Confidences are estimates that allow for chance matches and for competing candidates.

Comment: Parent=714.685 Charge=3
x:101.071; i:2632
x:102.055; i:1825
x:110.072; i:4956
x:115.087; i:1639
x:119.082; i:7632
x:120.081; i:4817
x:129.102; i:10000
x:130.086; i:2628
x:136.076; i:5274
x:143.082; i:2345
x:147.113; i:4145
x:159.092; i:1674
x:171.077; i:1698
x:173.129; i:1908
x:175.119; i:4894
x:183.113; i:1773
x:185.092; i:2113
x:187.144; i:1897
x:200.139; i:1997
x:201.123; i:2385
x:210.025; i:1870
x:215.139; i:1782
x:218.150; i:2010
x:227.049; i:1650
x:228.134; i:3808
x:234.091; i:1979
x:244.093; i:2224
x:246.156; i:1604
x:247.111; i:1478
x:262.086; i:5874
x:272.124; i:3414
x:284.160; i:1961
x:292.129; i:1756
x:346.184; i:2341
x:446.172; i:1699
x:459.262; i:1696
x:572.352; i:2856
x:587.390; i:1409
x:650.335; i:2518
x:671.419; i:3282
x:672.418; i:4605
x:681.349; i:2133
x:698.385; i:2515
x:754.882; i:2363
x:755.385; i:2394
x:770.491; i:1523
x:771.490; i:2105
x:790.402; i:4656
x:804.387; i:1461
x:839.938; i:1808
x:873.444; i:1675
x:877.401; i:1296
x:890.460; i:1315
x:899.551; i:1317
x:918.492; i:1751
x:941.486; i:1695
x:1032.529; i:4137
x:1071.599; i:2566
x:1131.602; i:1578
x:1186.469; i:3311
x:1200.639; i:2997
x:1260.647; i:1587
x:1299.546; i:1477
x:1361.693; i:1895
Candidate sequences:
1. TC[Carbamidomethyl]TTVAFTQ[Deamidated]VNSEDKGALAK	0.99
Intensity explained: 39% | Protein: Large ribosomal subunit protein eL8 (RPL7A, P62424) | Observed mass: 2141.033 Da
Peak identities:
- y1-H2O, 129.102
- b2, 262.086
- imm(F), 120.081
- y15^2+, 790.402
- y1, 147.113
- y10, 1032.529
- y1-NH3, 130.086
- y14^2+ 13C, 755.385
- y2-NH3, 201.123
- y14^2+, 754.882
- y13^2+, 681.349
- y2, 218.150
- y2-H2O, 200.139
- a2, 234.091
- y13, 1361.693
- imm(E), 102.055
- y16^2+, 839.938
- y9, 918.492
- b4-H2O, 446.172
- y12, 1260.647
- y11, 1131.602
- y6, 587.390
- y17^2+, 890.460

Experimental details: Sample organism: Homo sapiens. The sample: material: kidney tissue; method: LC-MS/MS, Q Exactive HF. The sample was digested using trypsin. Tandem mass spectra were obtained by HCD.